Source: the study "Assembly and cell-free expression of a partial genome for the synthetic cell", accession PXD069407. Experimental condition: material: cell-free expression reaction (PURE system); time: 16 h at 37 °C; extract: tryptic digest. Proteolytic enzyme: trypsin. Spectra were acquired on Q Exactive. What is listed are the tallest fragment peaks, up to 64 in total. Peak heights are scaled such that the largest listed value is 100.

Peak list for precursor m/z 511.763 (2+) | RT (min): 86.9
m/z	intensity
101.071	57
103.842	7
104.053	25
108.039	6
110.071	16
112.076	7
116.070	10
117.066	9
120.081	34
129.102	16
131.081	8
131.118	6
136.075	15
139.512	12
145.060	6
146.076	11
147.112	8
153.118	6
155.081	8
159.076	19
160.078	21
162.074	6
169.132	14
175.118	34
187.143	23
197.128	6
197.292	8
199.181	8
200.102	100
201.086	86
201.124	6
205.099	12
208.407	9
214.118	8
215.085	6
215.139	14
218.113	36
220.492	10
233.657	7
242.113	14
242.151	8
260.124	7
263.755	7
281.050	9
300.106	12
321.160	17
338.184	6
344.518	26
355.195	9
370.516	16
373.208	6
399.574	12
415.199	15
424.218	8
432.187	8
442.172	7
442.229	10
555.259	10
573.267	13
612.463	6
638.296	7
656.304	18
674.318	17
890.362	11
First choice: TGTLSMTIQA
Confidence in the match: 0.80
Marked peaks: 200.10: y2-H2O | 201.09: y2-NH3 | 101.07: imm Q | 218.11: y2 | 104.05: imm M | 159.08: b2 | 674.32: b7-H2O | 242.11: b3-H2O | 573.27: b6-H2O | 442.23: b5-H2O | 355.20: b4-H2O | 131.08: a2 | 260.12: b3 | 373.21: b4